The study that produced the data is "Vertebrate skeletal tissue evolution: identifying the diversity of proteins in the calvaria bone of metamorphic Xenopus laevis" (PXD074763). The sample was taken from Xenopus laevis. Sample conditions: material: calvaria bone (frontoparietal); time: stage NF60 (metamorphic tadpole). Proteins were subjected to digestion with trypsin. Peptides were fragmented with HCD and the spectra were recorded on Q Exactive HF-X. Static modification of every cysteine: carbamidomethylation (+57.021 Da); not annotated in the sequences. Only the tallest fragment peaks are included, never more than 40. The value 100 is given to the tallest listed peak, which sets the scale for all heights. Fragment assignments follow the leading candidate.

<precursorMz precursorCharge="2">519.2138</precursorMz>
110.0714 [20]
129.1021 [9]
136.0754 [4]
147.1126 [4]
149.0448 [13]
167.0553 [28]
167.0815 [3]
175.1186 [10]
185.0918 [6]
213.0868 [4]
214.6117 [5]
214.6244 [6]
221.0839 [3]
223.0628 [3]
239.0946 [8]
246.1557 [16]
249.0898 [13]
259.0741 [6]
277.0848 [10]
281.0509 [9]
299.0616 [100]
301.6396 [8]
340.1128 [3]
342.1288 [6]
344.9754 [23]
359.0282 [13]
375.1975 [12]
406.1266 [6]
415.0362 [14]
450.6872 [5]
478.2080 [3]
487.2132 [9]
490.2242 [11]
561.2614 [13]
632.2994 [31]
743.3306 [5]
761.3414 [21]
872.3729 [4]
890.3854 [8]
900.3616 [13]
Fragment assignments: 175.1186 is y1, 246.1557 is y2, 375.1975 is y3, 490.2242 is y4, 561.2614 is y5, 632.2994 is y6, 761.3414 is y7, 890.3854 is y8, 277.0848 is b2, 406.1266 is b3, 743.3306 is y7-18, 872.3729 is y8-18, 213.0868 is b2-64, 259.0741 is b2-18, 342.1288 is b3-64, 249.0898 is a2, 487.2132 is prec-64^2
Best candidate: M(+15.99)EEAADEAR, probability 0.99
Mods: oxidation on M1 | Theoretical neutral mass: 1036.4131 Da | Intensity explained: 38% | Order not fixed by the main ion series: none